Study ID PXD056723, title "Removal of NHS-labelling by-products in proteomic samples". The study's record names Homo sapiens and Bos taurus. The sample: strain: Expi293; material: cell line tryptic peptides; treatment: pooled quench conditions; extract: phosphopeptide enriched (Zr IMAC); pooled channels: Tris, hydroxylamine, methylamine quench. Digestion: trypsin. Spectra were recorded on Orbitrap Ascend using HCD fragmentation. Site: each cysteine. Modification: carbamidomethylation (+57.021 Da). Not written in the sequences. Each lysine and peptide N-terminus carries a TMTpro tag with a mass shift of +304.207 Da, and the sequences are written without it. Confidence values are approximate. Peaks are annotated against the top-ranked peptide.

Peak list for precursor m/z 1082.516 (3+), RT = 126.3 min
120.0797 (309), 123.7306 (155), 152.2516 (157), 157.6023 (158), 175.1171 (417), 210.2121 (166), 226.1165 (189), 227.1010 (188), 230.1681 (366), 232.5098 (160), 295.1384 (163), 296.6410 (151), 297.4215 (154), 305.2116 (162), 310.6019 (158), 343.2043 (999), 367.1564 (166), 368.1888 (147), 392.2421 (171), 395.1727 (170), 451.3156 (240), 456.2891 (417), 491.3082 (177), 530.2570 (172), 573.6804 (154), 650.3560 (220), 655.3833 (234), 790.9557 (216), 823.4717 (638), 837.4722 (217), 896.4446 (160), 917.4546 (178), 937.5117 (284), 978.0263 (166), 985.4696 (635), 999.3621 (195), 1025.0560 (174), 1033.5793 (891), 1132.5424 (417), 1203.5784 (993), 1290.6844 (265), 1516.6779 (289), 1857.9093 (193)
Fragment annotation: y1 175.1171 | y3 343.2043 | y4 456.2891 | y6 655.3833 | y8 823.4717 | y9 937.5117 | y12 1290.6844 | b1 392.2421 | b2 491.3082 | b6 985.4696 | b7 1132.5424 | b8 1203.5784 | internal PQ 226.1165 | internal PAAQ 368.1888 | imm(F) 120.0797 | cleaved tag 305.2116
Peptide matches: {"SVTDYDFAPFLNNS(+79.97)PQQNPAAQIPAR": "60%", "SVTDYDFAPFLNNS(+79.97)PQQNPAAQLPAR": "25%"}
I/L variants: identical fragment masses.
Precursor neutral mass: 3244.526 Da